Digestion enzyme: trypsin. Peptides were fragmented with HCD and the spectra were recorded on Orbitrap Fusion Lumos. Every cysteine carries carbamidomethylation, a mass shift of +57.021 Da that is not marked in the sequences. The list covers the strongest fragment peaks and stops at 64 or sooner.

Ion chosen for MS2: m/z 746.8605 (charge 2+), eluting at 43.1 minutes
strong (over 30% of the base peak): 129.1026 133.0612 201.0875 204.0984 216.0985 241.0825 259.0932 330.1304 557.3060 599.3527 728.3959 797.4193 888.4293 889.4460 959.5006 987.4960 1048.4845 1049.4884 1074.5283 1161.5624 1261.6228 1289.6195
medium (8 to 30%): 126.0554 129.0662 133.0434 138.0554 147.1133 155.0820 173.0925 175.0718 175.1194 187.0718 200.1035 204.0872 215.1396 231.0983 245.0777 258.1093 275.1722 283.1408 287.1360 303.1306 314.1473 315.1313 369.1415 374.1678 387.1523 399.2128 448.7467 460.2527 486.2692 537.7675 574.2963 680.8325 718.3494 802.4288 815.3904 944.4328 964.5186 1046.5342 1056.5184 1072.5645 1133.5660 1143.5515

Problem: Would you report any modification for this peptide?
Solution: No modifications to list.

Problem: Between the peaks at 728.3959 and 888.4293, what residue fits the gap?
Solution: Gap of 160.0334 observed, consistent with residue mass 160.0306 for cysteine (C) with carbamidomethylation.

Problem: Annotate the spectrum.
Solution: 133.0612 -> y1, 204.0984 -> y2, 486.2692 -> b4, 599.3527 -> b5, 728.3959 -> b6, 888.4293 -> b7, 987.4960 -> b8, 1074.5283 -> b9, 537.7675 -> b9^2, 1161.5624 -> b10, 1289.6195 -> b11, 680.8325 -> b12^2, 187.0718 -> y2-17, 314.1473 -> y3-18, 315.1313 -> y3-17, 1056.5184 -> b9-18, 1143.5515 -> b10-18, 959.5006 -> a8, 1046.5342 -> a9, 1133.5660 -> a10, 1261.6228 -> a11, 287.1360 -> internal SQA, 303.1306 -> internal SSQ, 374.1678 -> internal SSQA, 133.0434 -> immonium C(cam)

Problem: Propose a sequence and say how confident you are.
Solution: RVTELECVSSQAN
Confidence: confident

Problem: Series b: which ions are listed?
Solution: b4, b5, b6, b7, b8, b9, b10, b11 and b12.

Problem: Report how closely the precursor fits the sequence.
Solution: By calculation the m/z is 746.8567, which means an error of +5.1 ppm.